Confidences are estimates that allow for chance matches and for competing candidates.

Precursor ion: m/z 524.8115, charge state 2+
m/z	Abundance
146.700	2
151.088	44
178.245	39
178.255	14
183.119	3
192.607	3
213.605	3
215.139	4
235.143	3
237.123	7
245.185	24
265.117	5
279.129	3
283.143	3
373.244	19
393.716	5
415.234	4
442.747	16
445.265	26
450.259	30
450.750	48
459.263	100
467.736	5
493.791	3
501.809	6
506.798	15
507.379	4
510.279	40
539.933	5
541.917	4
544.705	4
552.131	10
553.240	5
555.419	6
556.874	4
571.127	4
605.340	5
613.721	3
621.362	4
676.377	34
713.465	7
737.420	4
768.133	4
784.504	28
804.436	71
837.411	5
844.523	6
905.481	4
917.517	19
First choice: TYARLAQLL (0.99)
Modifications: none
Chemical formula: C48H81N13O13
Theoretical neutral mass: 1047.6077 Da
Precursor error: +0.7 ppm
Intensity explained: 56%
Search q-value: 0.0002
Taxon: Homo sapiens
Measured neutral mass: 1047.608 Da
Assigned peaks:
| m/z | ion |
|---|---|
| 237.123 | a2 |
| 245.185 | y2 |
| 265.117 | b2 |
| 373.244 | y3 |
| 393.716 | b7-H2O²⁺ |
| 450.259 | b8-H2O²⁺ |
| 450.750 | b8-NH3²⁺ |
| 459.263 | b8²⁺ |
| 605.340 | b5 |
| 676.377 | b6 |
| 713.465 | y6 |
| 784.504 | y7 |
| 804.436 | b7 |
| 917.517 | b8 |

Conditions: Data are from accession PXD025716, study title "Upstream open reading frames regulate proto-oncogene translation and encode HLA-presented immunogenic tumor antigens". The biological material was derived from Homo sapiens. Sample conditions: material: CD34-enriched hematopoietic progenitor cells from mobilized blood; clinical group: benign (no hematological malignancy); extract: HLA class I peptides (W6/32 immunoaffinity); method: nano-LC-MS/MS, Orbitrap Fusion Lumos, CID, positive. Which protease was used? None; the peptides were measured undigested. Fragmented using CID.